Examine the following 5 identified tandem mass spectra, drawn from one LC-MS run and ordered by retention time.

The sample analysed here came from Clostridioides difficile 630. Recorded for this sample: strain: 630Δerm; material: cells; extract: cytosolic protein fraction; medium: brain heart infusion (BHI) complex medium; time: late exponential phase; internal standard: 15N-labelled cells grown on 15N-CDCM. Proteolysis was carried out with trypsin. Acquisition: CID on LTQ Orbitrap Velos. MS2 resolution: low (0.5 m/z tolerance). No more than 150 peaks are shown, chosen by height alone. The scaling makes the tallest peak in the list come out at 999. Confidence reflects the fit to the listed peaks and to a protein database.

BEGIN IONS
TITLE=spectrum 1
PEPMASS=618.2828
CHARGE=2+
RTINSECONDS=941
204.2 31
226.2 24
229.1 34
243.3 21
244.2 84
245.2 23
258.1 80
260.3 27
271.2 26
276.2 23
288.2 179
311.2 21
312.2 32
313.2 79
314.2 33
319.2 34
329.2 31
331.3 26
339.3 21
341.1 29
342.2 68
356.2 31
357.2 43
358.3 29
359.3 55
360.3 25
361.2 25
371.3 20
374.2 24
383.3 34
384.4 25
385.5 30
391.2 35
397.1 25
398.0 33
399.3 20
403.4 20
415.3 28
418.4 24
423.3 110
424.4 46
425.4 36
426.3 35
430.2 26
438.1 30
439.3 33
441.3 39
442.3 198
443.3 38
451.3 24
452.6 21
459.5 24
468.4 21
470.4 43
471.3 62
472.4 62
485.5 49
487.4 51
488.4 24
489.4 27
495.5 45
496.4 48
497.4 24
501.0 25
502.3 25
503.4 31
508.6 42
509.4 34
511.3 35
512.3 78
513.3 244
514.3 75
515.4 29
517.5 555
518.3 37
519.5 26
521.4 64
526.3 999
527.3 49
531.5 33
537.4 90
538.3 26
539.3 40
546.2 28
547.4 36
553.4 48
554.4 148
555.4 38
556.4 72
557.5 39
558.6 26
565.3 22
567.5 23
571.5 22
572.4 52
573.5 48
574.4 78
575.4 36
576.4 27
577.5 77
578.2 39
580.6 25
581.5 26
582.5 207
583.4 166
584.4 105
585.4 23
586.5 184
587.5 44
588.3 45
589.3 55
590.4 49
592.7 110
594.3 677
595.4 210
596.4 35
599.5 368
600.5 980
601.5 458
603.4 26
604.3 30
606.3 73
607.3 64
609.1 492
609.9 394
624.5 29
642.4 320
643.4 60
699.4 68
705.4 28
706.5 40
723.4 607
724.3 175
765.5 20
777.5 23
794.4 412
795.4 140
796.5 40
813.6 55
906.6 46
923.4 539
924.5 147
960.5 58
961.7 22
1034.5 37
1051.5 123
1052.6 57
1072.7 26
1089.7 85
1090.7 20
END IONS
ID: ALQEAEGNM(ox)EK
ID confidence: high
Also possible: none in contention
Peak annotations: [(258.1, "y2-H2O"), (276.2, "y2"), (313.2, "b3"), (423.3, "y3"), (442.3, "b4"), (443.3, "b4 isotope"), (513.3, "b5"), (514.3, "b5 isotope"), (526.3, "y9++"), (537.4, "y4"), (538.3, "y4 isotope"), (594.3, "y5"), (595.4, "y5 isotope"), (609.1, "parent-H2O++"), (642.4, "b6"), (643.4, "b6 isotope"), (699.4, "b7"), (723.4, "y6"), (724.3, "y6 isotope"), (794.4, "y7"), (923.4, "y8"), (924.5, "y8 isotope"), (960.5, "b9"), (961.7, "b9 isotope"), (1034.5, "y9-NH3"), (1051.5, "y9"), (1052.6, "y9 isotope")]

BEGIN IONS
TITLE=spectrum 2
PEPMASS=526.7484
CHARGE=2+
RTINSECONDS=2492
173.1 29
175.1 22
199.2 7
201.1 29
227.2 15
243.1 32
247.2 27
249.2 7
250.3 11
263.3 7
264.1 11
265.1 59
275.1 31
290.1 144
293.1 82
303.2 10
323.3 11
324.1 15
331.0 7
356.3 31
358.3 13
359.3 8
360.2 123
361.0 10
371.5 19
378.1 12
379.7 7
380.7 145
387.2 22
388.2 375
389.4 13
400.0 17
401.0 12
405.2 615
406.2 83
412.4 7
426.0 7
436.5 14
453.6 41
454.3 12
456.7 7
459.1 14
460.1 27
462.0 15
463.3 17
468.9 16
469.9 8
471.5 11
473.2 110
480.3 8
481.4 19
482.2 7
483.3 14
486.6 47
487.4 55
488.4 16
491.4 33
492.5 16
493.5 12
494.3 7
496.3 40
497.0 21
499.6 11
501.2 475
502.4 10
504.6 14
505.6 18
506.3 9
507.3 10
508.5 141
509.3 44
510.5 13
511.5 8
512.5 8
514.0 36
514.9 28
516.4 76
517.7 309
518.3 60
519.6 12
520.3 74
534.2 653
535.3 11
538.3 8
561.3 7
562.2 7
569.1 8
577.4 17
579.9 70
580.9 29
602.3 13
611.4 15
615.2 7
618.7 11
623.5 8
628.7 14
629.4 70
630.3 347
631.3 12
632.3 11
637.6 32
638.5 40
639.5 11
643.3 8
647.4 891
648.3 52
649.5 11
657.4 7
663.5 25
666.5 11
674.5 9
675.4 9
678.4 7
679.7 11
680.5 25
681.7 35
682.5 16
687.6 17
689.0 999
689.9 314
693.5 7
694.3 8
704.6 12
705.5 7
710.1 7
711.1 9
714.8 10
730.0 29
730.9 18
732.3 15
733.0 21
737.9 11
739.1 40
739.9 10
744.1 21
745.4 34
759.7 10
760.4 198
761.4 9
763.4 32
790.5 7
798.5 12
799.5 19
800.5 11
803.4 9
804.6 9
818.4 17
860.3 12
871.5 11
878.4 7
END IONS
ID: EYILEDDR
ID confidence: high
Also possible: none in contention
Peak annotations: [(175.1, "y1"), (265.1, "a2"), (275.1, "b2-H2O"), (290.1, "y2"), (293.1, "b2"), (380.7, "y6++"), (387.2, "y3-H2O"), (388.2, "b3-H2O"), (405.2, "y3"), (406.2, "b3"), (501.2, "b4-H2O"), (502.4, "b4-H2O isotope"), (517.7, "parent-H2O++"), (534.2, "y4"), (535.3, "y4 isotope"), (630.3, "b5-H2O"), (631.3, "b5-H2O isotope"), (647.4, "y5"), (648.3, "b5"), (649.5, "b5 isotope"), (745.4, "b6-H2O"), (760.4, "y6"), (761.4, "y6 isotope"), (763.4, "b6")]

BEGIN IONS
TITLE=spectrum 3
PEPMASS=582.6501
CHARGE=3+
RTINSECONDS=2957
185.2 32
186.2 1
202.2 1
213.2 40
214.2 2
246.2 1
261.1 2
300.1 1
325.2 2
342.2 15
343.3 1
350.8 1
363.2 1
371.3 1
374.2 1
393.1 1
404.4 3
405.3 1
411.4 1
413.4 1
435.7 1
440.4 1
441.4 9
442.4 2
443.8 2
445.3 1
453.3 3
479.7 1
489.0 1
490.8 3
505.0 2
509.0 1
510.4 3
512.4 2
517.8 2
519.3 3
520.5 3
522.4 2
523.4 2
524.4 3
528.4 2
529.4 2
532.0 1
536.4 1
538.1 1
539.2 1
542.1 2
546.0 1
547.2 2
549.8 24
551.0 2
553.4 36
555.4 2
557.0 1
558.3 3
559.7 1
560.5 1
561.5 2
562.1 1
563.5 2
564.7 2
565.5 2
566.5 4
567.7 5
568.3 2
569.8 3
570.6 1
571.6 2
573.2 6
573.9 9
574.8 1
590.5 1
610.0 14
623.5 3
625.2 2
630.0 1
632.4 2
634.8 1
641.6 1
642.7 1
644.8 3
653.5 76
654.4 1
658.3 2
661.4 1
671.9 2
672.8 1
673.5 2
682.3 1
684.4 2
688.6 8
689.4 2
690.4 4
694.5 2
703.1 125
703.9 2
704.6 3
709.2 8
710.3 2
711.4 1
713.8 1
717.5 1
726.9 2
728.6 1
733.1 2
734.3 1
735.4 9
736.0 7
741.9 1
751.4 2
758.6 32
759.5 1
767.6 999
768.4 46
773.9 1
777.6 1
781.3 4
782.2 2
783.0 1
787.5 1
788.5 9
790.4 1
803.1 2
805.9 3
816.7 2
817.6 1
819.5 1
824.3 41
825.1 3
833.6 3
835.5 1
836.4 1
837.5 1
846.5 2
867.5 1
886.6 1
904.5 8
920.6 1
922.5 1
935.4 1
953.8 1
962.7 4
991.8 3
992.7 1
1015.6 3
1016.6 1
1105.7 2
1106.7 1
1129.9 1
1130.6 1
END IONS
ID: VIEVSIPVKM(ox)DDGSIK
ID confidence: fairly high
Also possible: none in contention
Peak annotations: [(185.2, "a2"), (213.2, "b2"), (549.8, "y15+++"), (553.4, "y10++"), (653.5, "y12++"), (703.1, "y13++"), (758.6, "y14-H2O++"), (767.6, "y14++"), (824.3, "y15++")]

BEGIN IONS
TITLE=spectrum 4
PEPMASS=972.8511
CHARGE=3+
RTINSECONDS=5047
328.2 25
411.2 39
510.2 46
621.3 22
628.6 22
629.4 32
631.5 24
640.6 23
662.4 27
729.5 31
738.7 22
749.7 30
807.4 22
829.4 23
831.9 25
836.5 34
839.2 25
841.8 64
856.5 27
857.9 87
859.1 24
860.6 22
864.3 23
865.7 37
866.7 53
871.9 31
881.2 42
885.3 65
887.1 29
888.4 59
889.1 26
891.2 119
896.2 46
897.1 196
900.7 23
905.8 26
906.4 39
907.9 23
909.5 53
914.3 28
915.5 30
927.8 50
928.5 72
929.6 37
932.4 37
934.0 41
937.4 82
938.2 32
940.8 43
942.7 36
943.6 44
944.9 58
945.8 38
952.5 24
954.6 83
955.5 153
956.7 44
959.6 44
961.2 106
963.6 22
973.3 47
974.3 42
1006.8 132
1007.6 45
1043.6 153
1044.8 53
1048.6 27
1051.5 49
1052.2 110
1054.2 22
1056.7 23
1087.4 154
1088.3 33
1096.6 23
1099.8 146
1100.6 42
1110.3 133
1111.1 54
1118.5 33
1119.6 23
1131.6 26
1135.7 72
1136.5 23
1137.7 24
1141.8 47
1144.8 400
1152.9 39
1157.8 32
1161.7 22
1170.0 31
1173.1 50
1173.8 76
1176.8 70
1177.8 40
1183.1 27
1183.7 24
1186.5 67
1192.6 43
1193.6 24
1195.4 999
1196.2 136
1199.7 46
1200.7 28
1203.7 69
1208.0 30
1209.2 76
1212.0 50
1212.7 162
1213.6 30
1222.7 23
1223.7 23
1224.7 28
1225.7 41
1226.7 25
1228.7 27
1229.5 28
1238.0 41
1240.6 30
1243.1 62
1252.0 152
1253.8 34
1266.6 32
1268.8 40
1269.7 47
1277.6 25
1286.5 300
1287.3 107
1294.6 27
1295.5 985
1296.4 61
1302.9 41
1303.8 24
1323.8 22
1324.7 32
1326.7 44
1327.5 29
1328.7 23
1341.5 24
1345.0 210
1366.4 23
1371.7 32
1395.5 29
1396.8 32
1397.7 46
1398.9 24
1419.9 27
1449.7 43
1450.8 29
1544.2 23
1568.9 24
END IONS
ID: DLVSLTDANVIVSGGLGLGGPEGFEMLKK
ID confidence: high
Also possible: none in contention
Peak annotations: [(328.2, "b3"), (629.4, "b6"), (857.9, "y26-H2O+++"), (897.1, "y27+++"), (1087.4, "y22++"), (1144.8, "y23++"), (1192.6, "y11"), (1193.6, "y11 isotope"), (1195.4, "y24++"), (1212.7, "a12"), (1252.0, "y25++"), (1286.5, "y26-H2O++ or y26-NH3++"), (1295.5, "y26++"), (1345.0, "y27++")]

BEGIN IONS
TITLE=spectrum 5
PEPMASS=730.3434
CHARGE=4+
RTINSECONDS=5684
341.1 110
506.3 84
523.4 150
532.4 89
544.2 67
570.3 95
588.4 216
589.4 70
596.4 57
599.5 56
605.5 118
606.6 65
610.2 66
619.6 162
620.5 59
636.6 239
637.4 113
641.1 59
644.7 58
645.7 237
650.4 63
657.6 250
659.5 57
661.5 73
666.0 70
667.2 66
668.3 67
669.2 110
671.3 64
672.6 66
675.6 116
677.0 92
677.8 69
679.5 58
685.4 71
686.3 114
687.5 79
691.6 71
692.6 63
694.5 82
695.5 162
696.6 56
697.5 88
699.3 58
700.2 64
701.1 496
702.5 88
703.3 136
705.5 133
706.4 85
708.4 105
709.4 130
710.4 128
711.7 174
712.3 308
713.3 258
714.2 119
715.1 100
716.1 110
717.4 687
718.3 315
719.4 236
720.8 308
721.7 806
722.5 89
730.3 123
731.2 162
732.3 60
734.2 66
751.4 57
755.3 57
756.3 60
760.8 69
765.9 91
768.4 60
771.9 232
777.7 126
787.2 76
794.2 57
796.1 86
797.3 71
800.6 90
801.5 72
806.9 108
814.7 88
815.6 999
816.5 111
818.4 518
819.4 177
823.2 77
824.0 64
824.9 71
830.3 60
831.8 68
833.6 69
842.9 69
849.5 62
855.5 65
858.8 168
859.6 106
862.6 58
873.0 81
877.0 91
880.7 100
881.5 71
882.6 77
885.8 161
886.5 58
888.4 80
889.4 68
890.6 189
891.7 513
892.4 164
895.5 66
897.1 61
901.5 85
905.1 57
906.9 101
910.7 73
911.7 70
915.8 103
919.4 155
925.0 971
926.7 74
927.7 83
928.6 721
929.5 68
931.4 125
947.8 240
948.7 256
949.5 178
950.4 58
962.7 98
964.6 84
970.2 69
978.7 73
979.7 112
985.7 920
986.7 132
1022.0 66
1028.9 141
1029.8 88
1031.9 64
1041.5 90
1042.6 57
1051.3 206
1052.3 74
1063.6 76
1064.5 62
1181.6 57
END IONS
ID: WSEEHKDVQVDIYPENMTEENVVK
ID confidence: high
Also possible: none in contention
Peak annotations: [(506.3, "b8++"), (532.4, "b4 or y9++"), (588.4, "y5"), (589.4, "y5 isotope"), (669.2, "b5"), (701.1, "b17+++"), (717.4, "y6"), (718.3, "y6 isotope"), (815.6, "b13++"), (818.4, "y7"), (819.4, "y7 isotope"), (890.6, "y15++"), (891.7, "b22+++"), (925.0, "b23+++"), (928.6, "b15++"), (985.7, "b16++"), (1051.3, "b17++"), (1063.6, "y9"), (1064.5, "y9 isotope")]